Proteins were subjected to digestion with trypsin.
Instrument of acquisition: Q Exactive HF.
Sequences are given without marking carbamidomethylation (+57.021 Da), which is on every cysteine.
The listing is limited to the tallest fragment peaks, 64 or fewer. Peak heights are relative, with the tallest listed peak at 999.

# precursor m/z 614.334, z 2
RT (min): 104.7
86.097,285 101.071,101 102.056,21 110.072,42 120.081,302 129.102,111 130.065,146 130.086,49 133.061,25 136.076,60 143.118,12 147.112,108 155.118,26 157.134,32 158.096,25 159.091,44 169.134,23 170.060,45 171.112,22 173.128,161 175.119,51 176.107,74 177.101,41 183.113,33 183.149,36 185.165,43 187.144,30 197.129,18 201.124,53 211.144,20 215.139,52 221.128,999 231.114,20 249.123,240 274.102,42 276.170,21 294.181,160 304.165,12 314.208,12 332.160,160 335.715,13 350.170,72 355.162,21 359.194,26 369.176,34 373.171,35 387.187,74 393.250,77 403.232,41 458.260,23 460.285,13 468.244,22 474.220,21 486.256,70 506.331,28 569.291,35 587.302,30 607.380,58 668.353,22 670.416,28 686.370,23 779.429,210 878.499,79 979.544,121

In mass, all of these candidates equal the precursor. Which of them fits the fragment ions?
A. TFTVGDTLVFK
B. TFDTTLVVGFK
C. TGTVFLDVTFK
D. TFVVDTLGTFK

A fits best. b and y ions matched in the spectrum: 10 for A, 4 for B, 3 for C and 4 for D.

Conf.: 99%
Identified fragments:
86.097,immonium L/I
120.081,immonium F
129.102,y1-H2O
130.086,y1-NH3
147.112,y1
173.128,internal TV-CO
183.113,internal TV-H2O
187.144,internal TL-CO
197.129,internal TL-H2O
201.124,internal TV
215.139,internal TL
221.128,a2
231.114,b2-H2O
249.123,b2
274.102,internal GDT
276.170,y2-H2O
294.181,y2
314.208,internal TLV
332.160,b3-H2O
350.170,b3
373.171,internal TVGD
387.187,internal GDTL
393.250,y3
506.331,y4
607.380,y5
779.429,y7
878.499,y8
979.544,y9